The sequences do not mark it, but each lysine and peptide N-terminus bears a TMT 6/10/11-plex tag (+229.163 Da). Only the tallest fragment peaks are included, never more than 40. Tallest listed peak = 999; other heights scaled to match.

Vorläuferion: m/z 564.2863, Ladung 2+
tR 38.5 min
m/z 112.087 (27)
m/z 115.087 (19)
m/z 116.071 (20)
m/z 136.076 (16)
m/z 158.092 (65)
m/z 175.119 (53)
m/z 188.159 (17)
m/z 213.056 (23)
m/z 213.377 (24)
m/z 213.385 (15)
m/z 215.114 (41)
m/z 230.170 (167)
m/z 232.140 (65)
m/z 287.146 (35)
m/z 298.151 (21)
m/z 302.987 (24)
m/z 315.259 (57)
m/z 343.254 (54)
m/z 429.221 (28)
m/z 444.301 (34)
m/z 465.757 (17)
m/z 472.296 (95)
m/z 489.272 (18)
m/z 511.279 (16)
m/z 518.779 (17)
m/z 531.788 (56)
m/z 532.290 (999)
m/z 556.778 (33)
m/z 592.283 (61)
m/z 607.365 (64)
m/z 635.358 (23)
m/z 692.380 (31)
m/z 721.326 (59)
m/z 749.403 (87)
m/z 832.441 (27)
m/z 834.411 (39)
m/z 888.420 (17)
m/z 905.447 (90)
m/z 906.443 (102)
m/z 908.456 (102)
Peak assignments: precursor-CH4SO++ = 532.290, cleaved tag = 230.170, b2+ = 472.296, b5+ = 749.403, y1-NH3+ = 158.092, y2+ = 232.140, a3+ = 607.365, y6-CH4SO+ = 592.283, y7-CH4SO+ = 721.326, a1+ = 315.259, b1+ = 343.254, y1+ = 175.119, y2-NH3+ = 215.114, a2+ = 444.301, b4+ = 692.380, y5-CH4SO+ = 429.221, imm(R-NH3) = 112.087, b6-CH4SO+ = 832.441, b3+ = 635.358, imm(Y) = 136.076
Leading candidate: LEYGGM(+15.99)GR - 0.99
Modifications: oxidation on M6; Chemical formula: C45[13C]4H79N12[15N]O15S; Calculated monoisotopic mass: 1126.5644 Da; Mass error: -5.6 ppm; Intensity explained: 74%; Bonds covered: 7 of 7; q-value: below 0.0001; Residues whose order the peaks leave open: none

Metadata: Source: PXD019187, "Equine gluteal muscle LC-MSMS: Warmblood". Organism of origin: Equus caballus. The sample: strain: Warmblood; material: gluteus medius muscle; mixed groups: myofibrillar myopathy and control horses in one TMT10 set; extract: RIPA buffer protein extract, tryptic peptides. Digestion of the proteins employed trypsin. Instrument for these spectra: Q Exactive HF.